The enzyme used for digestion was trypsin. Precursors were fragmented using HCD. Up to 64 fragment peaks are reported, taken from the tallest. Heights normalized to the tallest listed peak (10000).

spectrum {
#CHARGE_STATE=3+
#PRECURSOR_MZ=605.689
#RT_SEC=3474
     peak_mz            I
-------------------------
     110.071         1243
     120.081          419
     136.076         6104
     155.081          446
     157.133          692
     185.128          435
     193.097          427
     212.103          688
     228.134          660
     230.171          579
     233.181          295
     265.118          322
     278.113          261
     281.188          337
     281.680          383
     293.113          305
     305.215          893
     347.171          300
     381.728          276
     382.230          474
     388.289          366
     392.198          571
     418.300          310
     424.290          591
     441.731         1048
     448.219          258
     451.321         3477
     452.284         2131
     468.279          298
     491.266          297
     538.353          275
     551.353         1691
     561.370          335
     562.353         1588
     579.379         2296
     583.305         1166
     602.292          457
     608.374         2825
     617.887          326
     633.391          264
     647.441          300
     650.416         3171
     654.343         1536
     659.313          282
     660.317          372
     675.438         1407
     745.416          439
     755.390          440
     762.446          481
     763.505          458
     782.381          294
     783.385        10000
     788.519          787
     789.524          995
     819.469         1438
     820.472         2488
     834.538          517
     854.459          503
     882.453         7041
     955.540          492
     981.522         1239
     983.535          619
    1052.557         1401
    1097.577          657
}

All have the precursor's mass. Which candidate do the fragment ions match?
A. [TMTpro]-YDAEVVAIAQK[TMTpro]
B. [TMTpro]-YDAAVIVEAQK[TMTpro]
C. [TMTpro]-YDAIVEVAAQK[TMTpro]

Select A ([TMTpro]-YDAEVVAIAQK[TMTpro]).

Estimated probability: 99%
What each peak is:
451.32	y_1
579.38	y_2
650.42	y_3
763.51	y_4
834.54	y_5
468.28	b_1
583.31	b_2
654.34	b_3
783.39	b_4
882.45	b_5
981.52	b_6
1052.56	b_7
561.37	y_2-H2O
562.35	y_2-NH3
281.68	y_2-NH3^2
633.39	y_3-NH3
608.37	y_9-NH3^2
755.39	a_4
854.46	a_5
157.13	AI-CO internal
185.13	AI internal
136.08	imm(Y)
305.22	whole tag